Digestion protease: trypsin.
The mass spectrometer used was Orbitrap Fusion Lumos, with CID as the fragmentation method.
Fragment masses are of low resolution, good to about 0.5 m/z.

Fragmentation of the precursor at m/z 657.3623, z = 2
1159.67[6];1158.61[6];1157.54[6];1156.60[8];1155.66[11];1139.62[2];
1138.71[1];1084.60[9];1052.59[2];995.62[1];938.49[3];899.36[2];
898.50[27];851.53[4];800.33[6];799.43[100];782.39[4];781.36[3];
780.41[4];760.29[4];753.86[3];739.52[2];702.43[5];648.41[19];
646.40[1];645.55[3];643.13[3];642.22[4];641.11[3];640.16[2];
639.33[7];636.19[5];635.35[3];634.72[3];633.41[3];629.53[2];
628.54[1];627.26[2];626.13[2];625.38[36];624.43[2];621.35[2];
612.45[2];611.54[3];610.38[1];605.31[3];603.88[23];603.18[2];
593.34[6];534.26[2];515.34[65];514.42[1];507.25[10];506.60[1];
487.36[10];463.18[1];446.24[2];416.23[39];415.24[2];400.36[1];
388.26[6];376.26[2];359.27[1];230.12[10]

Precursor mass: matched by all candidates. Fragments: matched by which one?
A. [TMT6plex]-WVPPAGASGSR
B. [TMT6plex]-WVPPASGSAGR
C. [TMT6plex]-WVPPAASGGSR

C, that is, [TMT6plex]-WVPPAASGGSR. A count of matched b and y ions gives 13 for A, 11 for B and 17 for C.

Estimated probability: 0.99
Fragment annotation: 376.26 is y4+, 605.31 is y7+, 702.43 is y8+, 799.43 is y9+, 898.50 is y10+, 416.23 is b1+, 515.34 is b2+, 780.41 is b5+, 851.53 is b6+, 938.49 is b7+, 995.62 is b8+, 1052.59 is b9+, 1139.62 is b10+, 782.39 is y9-NH3+, 388.26 is a1+, 487.36 is a2+, 648.41 is precursor-H2O++, 800.33 is y9+ iso1, 899.36 is y10+ iso1